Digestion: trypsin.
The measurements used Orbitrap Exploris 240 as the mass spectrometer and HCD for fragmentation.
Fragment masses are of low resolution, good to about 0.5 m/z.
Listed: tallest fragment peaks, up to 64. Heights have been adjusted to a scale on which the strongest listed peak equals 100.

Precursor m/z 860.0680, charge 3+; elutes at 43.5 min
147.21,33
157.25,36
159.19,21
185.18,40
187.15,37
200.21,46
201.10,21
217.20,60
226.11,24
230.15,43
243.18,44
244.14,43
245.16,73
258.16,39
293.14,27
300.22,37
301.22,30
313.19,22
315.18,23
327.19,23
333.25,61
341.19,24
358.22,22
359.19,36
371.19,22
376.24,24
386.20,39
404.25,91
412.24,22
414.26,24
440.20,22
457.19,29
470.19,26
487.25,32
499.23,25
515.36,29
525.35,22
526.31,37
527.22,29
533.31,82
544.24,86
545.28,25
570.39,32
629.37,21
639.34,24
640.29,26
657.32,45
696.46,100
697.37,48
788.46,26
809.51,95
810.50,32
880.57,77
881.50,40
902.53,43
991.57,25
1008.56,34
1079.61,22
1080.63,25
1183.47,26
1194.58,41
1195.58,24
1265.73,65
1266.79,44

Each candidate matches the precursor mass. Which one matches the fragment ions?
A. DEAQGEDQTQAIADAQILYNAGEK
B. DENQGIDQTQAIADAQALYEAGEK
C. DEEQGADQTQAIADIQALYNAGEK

B - DENQGIDQTQAIADAQALYEAGEK. Ion matches (b and y): 5 for A, 16 for B and 5 for C.

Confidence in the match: 0.99
Annotation: y(1) (147.21), a(2) (217.20), b(2) (245.16), y(3)-H2O (315.18), y(3) (333.25), b(3)-H2O (341.19), b(3) (359.19), y(4) (404.25), b(4)-NH3 (470.19), b(4) (487.25), y(5)-H2O (515.36), y(5) (533.31), b(5) (544.24), b(5) M+1 (545.28), a(6) (629.37), b(6)-H2O (639.34), b(6)-NH3 (640.29), b(6) or b(12) 2+ (657.32), y(6) (696.46), y(6) M+1 (697.37), y(7) (809.51), y(7) M+1 (810.50), y(8) (880.57), y(8) M+1 (881.50), y(9)-NH3 (991.57), y(9) (1008.56), y(10) (1079.61), b(11)-NH3 (1183.47), y(11) (1194.58), y(11) M+1 (1195.58), y(12) (1265.73), y(12) M+1 (1266.79)